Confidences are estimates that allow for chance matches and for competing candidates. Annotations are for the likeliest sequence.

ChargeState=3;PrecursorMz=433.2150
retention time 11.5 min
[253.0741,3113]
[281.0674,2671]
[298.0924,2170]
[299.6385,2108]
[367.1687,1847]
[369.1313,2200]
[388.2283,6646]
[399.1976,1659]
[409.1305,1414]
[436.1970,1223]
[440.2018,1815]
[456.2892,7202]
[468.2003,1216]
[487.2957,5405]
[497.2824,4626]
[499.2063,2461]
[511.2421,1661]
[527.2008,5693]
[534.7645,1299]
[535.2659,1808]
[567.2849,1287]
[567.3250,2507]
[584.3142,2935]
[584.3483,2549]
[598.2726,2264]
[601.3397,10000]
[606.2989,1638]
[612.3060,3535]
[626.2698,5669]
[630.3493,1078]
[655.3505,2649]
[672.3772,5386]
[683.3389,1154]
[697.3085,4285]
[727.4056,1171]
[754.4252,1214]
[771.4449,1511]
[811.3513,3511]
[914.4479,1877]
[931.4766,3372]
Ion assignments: b4+ (367.1687), AHC[+57.0215] internal (369.1313), y3+ (388.2283), ANVN internal (399.1976), AHC[+57.0215]V internal (468.2003), y4+ (487.2957), a5+ (499.2063), b5+ (527.2008), y9++ (534.7645), y5-NH3+ (584.3142), a6+ (598.2726), y5+ (601.3397), b6+ (626.2698), y6-NH3+ (655.3505), y6+ (672.3772), b7+ (697.3085), y7-NH3+ (754.4252), y7+ (771.4449), b8+ (811.3513), y8-NH3+ (914.4479), y8+ (931.4766)
Possible sequences:
1) SAAHC[+57.0215]VANVNVR - very strong
Formula: C52H88N20O17S; Precursor mass error: -9.6 ppm; Share of listed intensity explained: 62%; Bond coverage: 7 of 11; Protein: Neutrophil elastase (ELANE, P08246); Location: 67-78; Neutral mass: 1296.623 Da; Specificity: one end was not made by the enzyme

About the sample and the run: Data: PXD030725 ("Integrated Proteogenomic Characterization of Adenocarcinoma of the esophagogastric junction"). The sample was prepared from Homo sapiens. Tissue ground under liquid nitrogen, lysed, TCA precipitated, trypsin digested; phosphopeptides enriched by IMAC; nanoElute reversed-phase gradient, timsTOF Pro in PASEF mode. Conditions of this sample: material: esophagogastric junction tissue. Proteins were subjected to digestion with trypsin.